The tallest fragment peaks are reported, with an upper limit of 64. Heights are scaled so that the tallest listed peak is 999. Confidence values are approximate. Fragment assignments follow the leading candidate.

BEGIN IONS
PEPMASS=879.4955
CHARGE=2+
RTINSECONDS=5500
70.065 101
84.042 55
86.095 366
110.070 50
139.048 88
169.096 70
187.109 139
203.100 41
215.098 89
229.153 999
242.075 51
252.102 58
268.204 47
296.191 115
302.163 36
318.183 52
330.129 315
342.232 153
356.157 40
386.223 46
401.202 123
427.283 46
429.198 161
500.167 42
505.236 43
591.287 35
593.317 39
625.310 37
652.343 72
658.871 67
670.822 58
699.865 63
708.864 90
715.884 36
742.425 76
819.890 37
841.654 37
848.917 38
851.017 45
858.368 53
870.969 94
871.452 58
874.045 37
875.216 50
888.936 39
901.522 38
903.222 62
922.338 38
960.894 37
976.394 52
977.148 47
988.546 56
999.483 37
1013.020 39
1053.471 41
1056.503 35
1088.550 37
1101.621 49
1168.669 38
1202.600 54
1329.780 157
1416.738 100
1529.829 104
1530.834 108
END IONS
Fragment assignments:
229.153 y2 +PL
342.232 y3 +L
1329.780 y14
215.098 b2 +DV
330.129 b3 +D
429.198 b4 +V
625.310 b6 +PV
1202.600 b13
652.343 b14^2+ +T
1416.738 b15 +I
708.864 b15^2+
1529.829 b16 +L
699.865 b15-H2O^2+
187.109 a2
401.202 a4
870.969 precursor-NH3^2+
70.065 immonium P
86.095 immonium L/I
110.070 immonium H
1530.834 b16 isotope
Top candidate: DVDVPVVGGHAGVTILPL [more likely than not]
Precursor neutral mass: 1756.976 Da

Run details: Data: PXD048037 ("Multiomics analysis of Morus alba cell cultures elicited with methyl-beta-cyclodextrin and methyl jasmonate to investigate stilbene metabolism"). The sample analysed here came from Morus alba. Sample details: material: suspension culture cells; extract: total protein, phenol extraction, tryptic digest. The protease here was trypsin. Which instrument and fragmentation? 6550 iFunnel Q-TOF LC/MS and CID.